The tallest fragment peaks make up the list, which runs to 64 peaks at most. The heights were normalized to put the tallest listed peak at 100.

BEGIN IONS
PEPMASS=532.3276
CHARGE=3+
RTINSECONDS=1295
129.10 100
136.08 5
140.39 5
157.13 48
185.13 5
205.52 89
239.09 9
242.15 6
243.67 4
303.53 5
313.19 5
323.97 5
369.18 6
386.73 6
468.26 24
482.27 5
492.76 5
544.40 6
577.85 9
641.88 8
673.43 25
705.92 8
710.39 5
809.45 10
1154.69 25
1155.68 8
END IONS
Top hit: ALGAKPGDVIEIKRK (very strong)
Modified residues: none
Formula: C71H127N21O20
Calculated mass: 1593.9566 Da
Matched intensity: 61%
Cleavages seen: 8 of 14
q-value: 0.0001
From protein: DNA-directed RNA polymerase subunit Rpo5 (rpo5, Q8U0M2)
Location: 52-66
Precursor neutral mass: 1593.961 Da
Peak labels: y1-H2O (129.10); a2 (157.13); y5 (673.43); y10 (1154.69); b9 (809.45); y10²⁺ (577.85); y11²⁺ (641.88); y13²⁺ (705.92); b3 (242.15); int PGDV (369.18); y4 (544.40); b2 (185.13); b8 (710.39); b4 (313.19)

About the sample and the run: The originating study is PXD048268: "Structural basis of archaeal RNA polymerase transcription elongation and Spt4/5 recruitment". Sample source (organism): Pyrococcus furiosus. Sample details: material: His-tag affinity eluate from cell lysate; genotype: His-tagged rpoD (RNA polymerase subunit D); treatment: pulldown bait: His-tagged RNA polymerase; time: 12 hours growth; medium: half-strength SME with yeast extract, peptone, pyruvate; setting: 95 °C, anaerobic. The peptides result from digestion with trypsin. MS used: Q Exactive HF.